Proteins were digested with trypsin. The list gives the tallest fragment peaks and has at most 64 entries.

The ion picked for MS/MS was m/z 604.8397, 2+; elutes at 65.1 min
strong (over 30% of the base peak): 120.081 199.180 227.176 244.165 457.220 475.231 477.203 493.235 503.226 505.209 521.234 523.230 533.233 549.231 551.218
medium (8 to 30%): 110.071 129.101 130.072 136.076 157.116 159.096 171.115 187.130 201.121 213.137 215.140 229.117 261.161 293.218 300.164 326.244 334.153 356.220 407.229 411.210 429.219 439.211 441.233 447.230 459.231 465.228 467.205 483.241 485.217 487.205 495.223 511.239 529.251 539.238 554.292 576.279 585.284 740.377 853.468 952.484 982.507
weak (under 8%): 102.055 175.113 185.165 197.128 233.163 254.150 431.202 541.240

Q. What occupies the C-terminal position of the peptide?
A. Lysine (K).

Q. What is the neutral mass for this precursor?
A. 1207.665 Da, found by subtracting 1.00728 from the m/z and multiplying the difference by 2.

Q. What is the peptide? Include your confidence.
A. LLEIWFYPK
Estimated probability: 0.99
Close rivals: nothing close

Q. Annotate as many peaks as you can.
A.
102.055 immonium E
120.081 immonium F
129.101 y_1-H2O
136.076 immonium Y
199.180 a_2
227.176 b_2
244.165 y_2
356.220 b_3
407.229 y_3
483.241 y_7-NH3++
554.292 y_4
576.279 int. EIWF
740.377 y_5
853.468 y_6
982.507 y_7

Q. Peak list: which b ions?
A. b2 and b3.

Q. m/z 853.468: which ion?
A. That's y_6 at m/z 853.468, in other words the last 6 residues (IWFYPK), charge 1+.

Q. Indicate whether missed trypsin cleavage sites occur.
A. No, none.